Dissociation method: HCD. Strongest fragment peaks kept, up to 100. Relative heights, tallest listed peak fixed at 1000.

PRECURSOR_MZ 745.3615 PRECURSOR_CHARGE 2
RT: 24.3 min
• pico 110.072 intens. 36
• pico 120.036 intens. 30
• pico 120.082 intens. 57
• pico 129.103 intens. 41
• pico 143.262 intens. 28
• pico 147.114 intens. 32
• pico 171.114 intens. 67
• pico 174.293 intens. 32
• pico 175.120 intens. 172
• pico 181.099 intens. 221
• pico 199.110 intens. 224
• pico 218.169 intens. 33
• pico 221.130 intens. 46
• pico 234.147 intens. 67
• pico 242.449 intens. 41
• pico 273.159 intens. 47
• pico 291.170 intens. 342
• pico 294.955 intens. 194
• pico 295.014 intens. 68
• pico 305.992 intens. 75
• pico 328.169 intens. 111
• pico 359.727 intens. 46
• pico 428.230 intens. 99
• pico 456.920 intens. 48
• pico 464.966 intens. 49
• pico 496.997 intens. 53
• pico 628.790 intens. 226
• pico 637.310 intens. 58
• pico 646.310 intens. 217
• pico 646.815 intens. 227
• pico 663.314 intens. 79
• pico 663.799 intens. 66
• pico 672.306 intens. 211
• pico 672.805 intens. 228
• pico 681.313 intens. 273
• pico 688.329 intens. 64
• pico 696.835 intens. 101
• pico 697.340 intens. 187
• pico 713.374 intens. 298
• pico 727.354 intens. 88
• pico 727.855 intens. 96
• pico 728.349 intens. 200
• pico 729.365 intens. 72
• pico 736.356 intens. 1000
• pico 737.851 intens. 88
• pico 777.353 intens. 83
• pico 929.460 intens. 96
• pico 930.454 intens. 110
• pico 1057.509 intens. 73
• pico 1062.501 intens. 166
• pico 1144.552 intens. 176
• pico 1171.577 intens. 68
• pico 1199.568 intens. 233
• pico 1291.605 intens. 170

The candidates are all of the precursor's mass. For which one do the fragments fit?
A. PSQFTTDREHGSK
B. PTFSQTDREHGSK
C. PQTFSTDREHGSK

Pick B, PTFSQTDREHGSK.

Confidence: 0.99
Labelled peaks: 110.072 (immonium H); 120.082 (immonium F); 129.103 (y1-H2O); 147.114 (y1); 171.114 (a2); 181.099 (b2-H2O); 199.110 (b2); 234.147 (y2); 273.159 (y3-H2O); 291.170 (y3); 328.169 (b3-H2O); 428.230 (y4); 628.790 (b11²⁺); 637.310 (y11-H2O²⁺); 646.310 (y11²⁺); 646.815 (y11²⁺+i); 663.314 (b12-H2O²⁺); 663.799 (b12-NH3²⁺); 672.306 (b12²⁺); 672.805 (b12²⁺+i); 688.329 (y12-NH3²⁺); 696.835 (y12²⁺); 713.374 (y6); 736.356 (parent-H2O²⁺); 777.353 (b7); 929.460 (y8); 1057.509 (y9); 1062.501 (b9); 1144.552 (y10); 1199.568 (b10); 1291.605 (y11)